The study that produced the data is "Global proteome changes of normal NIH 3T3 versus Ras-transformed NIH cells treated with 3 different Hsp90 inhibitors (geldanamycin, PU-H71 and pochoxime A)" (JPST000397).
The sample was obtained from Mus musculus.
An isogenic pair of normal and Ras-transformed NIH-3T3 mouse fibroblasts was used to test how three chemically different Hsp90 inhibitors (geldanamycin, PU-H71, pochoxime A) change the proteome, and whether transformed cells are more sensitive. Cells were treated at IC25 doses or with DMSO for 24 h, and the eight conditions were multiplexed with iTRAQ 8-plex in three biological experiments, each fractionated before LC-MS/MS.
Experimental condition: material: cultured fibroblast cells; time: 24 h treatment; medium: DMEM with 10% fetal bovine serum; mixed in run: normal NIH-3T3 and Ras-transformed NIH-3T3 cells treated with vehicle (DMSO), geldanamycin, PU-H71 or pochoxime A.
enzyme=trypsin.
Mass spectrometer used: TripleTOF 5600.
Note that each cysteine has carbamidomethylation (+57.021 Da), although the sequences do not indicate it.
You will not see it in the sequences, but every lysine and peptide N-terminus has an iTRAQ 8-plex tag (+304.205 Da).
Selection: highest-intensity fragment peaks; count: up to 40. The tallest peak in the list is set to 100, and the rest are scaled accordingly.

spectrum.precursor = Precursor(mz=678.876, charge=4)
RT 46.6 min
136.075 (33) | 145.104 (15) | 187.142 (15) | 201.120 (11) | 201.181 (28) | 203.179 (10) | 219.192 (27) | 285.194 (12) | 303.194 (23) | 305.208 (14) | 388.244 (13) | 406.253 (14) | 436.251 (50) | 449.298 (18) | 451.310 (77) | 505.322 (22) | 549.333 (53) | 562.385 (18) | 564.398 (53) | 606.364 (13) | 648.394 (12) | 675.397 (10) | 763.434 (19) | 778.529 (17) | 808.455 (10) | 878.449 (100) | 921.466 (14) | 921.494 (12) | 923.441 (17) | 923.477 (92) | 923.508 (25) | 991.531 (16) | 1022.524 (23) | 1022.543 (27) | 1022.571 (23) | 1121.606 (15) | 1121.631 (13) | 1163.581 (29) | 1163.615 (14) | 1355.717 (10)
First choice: MLVDDIGDVTITNDGATILK - very strong, 99%
Mods: only the fixed ones; Chemical formula: C104[13C]14H202N28[15N]2O39S; Calculated monoisotopic mass: 2711.4877 Da; Backbone bonds with an ion: 11 of 19; Protein match: T-complex protein 1 subunit alpha (Tcp1, P11983); Position in protein: 44-63; Precursor neutral mass: 2711.475 Da
Peak labels:
- internal VT, 201.12
- intact tag, 305.21
- b1, 436.25
- y1, 451.31
- b2, 549.33
- y2, 564.40
- b3, 648.39
- y10(2+), 675.40
- b4, 763.43
- y4, 778.53
- b5, 878.45
- b6, 991.53
- b8, 1163.58